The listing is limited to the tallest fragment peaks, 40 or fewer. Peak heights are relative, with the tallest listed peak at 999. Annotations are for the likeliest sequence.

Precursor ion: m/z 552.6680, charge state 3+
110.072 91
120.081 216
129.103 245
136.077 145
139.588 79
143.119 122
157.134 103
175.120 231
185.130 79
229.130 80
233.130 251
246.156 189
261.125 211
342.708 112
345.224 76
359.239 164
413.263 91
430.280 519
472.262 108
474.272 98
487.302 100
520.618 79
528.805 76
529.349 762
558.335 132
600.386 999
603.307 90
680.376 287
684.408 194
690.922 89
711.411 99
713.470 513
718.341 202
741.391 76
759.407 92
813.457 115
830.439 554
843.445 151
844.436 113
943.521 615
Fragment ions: 175.120 [y1], 246.156 [y2], 359.239 [y3], 430.280 [y4], 529.349 [y5], 600.386 [y6], 713.470 [y7], 759.407 [b9], 830.439 [b10], 943.521 [b11], 472.262 [b11++], 528.805 [b12++], 229.130 [y2-NH3], 741.391 [b9-H2O], 157.134 [internal AL-CO], 185.130 [internal AL]
Proposed peptide: GGVGKSSVSALLAVALAR
Estimated confidence: firm, 99%
Modified residues: none
Formula: C72H130N22O22
Intensity explained: 60%
Bond coverage: 9 of 17
Residues the ladder does not order: G1-S9

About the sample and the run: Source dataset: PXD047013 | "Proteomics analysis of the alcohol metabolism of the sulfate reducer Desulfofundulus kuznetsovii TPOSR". The sample originates from Desulfofundulus sp. TPOSR. Digestion protease: trypsin. Spectra from Orbitrap Exploris 480, fragmentation method HCD.